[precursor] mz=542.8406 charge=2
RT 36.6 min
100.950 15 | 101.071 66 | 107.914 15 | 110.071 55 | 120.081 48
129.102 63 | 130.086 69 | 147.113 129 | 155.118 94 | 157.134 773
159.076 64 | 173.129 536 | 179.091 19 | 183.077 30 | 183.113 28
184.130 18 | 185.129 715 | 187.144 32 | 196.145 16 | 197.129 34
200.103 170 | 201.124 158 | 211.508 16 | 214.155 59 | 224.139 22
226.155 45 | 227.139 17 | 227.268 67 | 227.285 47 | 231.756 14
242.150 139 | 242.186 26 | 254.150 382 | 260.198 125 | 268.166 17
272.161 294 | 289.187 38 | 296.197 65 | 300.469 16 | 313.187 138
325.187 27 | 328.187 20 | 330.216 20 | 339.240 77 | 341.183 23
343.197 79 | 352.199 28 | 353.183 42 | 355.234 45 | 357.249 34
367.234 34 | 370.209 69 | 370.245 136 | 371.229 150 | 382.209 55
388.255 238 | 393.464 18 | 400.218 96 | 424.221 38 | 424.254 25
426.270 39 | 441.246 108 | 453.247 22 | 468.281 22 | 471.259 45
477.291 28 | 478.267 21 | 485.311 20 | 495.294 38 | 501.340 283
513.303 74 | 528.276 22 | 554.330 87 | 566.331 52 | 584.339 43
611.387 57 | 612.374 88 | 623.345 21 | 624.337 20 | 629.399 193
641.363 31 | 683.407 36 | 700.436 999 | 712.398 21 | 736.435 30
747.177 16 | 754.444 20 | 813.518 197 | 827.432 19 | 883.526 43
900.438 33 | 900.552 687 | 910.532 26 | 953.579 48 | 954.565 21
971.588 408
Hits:
#1 IASIAQIQLK - very high
Precursor mass error: +1.3 ppm; Explained intensity: 82%; Backbone bonds with an ion: 9 of 9; Specificity: one end was not made by the enzyme
Fragment ions: 700.436 (y6); 157.134 (a2); 185.129 (b2); 900.552 (y8); 173.129 (int. SI-CO); 971.588 (y9); 254.150 (b3-H2O); 272.161 (b3); 501.340 (y4); 388.255 (y3); 813.518 (y7); 629.399 (y5); 200.103 (int. AQ); 201.124 (int. SI); 371.229 (y3-NH3); 242.150 (int. QI); 313.187 (int. IAQ); 370.245 (y3-H2O); 147.113 (y1); 260.198 (y2); 441.246 (int. AQIQ); 400.218 (int. SIAQ); 612.374 (y5-NH3); 343.197 (int. ASIA); 370.209 (int. QIQ); 130.086 (y1-NH3); 101.071 (immonium Q); 159.076 (int. AS); 129.102 (y1-H2O); 214.155 (int. QI-CO); 566.331 (b6-H2O); 953.579 (y9-H2O); 355.234 (int. IQL); 883.526 (y8-NH3); 584.339 (b6); 426.270 (int. IAQI); 683.407 (y6-NH3); 367.234 (b4-H2O); 183.113 (int. SI-H2O); 477.291 (y9-H2O^2); 242.186 (y2-H2O); 954.565 (y9-NH3)

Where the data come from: The digest was prepared with trypsin. MS2 fragmentation method: HCD.